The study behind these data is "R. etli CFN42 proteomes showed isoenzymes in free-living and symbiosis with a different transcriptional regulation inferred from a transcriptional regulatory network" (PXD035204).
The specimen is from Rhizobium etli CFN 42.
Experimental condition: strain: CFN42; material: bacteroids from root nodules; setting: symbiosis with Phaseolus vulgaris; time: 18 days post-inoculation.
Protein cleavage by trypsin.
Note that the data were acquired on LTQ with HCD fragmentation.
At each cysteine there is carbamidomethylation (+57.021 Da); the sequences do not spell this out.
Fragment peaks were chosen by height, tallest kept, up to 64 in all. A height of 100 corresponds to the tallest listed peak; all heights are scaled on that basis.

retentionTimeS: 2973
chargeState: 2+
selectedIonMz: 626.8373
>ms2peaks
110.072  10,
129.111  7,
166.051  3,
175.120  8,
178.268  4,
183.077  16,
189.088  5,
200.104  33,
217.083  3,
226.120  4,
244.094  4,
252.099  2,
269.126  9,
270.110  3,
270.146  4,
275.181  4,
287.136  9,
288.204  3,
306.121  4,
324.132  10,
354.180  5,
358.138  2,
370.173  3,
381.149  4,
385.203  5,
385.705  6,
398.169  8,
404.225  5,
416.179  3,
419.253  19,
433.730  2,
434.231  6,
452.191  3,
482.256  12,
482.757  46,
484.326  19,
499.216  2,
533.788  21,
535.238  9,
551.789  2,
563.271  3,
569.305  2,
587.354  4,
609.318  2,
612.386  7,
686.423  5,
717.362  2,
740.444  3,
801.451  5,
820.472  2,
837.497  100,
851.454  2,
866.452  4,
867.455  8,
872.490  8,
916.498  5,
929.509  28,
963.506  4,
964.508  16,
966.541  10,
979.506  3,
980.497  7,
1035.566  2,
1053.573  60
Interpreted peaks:
  175.120 y1
  183.077 b2-NH3
  189.088 int. SE-CO
  200.104 b2
  217.083 int. SE
  226.120 int. PQ
  269.126 b3-H2O
  270.110 b3-NH3
  287.136 b3
  288.204 y2
  354.180 int. PQQ
  398.169 b4-H2O
  416.179 b4
  419.253 y7++
  484.326 y4
  612.386 y5
  740.444 y6
  820.472 y7-NH3
  837.497 y7
  966.541 y8
  1035.566 y9-H2O
  1053.573 y9
Interpretation: AQSEPQQPVLR
ID confidence: high, 99%
Could also be: none
Mods: none | From protein: Chromosome partitioning protein B (parB, Q2K2S4) | Location: 229-239 | Protein's organism: Rhizobium etli | Measured neutral mass: 1251.660 Da | Residues whose order the peaks leave open: A1-Q2, P8-V9